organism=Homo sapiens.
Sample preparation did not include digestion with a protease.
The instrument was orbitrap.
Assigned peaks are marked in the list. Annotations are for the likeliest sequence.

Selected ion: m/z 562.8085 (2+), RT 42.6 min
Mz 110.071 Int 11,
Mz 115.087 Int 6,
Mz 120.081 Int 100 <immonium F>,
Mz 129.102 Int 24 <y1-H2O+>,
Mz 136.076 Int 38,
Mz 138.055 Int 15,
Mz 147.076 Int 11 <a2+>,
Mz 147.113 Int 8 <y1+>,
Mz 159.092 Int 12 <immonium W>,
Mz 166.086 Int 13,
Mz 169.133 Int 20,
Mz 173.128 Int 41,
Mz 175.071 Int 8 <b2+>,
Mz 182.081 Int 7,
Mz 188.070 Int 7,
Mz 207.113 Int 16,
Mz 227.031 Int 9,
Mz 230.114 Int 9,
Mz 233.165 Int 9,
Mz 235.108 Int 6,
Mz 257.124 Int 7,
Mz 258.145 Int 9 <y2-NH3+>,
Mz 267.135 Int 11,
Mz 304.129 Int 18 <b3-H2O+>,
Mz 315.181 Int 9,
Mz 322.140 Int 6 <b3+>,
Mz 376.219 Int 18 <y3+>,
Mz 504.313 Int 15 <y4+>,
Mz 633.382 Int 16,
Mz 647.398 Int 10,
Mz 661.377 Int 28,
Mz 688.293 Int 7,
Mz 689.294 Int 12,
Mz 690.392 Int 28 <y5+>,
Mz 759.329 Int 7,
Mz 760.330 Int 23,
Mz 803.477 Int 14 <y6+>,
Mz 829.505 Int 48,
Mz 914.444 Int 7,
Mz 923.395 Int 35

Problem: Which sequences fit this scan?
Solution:
- SSFLWKTQK [confident]

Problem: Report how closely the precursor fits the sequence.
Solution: Theory gives m/z 562.8086; the error is then -0.1 ppm.

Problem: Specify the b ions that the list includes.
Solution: b2 and b3.

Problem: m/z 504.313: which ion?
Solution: The m/z 504.313 peak is y4+, meaning the last 4 residues (KTQK), charge 1+.

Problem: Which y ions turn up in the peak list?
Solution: y1, y3, y4, y5 and y6.